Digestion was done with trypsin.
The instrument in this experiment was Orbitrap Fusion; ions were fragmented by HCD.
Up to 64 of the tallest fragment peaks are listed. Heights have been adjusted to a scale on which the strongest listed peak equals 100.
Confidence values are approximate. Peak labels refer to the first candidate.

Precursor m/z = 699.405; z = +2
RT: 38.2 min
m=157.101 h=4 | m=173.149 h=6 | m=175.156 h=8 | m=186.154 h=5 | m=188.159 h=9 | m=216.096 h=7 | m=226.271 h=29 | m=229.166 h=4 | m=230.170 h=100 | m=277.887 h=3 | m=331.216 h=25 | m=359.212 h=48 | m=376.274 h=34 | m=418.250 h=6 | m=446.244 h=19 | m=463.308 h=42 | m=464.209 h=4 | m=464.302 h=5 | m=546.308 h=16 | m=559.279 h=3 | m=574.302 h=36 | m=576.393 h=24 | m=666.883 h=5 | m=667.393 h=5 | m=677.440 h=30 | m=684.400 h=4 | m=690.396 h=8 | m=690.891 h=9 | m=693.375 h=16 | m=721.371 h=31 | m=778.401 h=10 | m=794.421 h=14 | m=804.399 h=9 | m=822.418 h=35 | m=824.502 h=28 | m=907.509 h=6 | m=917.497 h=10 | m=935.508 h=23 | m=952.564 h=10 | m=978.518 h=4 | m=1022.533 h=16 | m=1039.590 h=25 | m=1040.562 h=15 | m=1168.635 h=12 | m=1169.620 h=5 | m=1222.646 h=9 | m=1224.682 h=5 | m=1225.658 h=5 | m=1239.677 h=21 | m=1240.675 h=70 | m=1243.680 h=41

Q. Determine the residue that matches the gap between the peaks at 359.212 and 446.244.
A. The gap comes to 87.032. The residue that fits is serine (S), residue mass 87.032.

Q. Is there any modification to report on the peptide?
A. Yes (a TMT 6/10/11-plex tag on the N-terminus and a TMT 6/10/11-plex tag on K8).

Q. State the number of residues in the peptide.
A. 8 residues.

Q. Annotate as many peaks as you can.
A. 376.27 y1; 463.31 y2; 576.39 y3; 677.44 y4; 824.50 y5; 952.56 y6; 1039.59 y7; 359.21 b1; 446.24 b2; 574.30 b3; 721.37 b4; 822.42 b5; 935.51 b6; 1022.53 b7; 804.40 b5-H2O; 917.50 b6-H2O; 331.22 a1; 418.25 a2; 546.31 a3; 693.38 a4; 794.42 a5; 907.51 a6; 690.40 precursor-H2O++; 690.89 precursor-NH3++; 216.10 int SQ; 230.17 cleaved tag

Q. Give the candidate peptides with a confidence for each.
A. (tmt)-ESQFTLSK(tmt), 0.99

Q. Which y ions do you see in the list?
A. y1, y2, y3, y4, y5, y6 and y7.

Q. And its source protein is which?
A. General transcription factor IIH subunit 3 (GTF2H3, Q13889), residues 29 to 36.

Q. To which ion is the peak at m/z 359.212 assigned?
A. The peak at m/z 359.212 is b1: the first residue (E), charge 1+.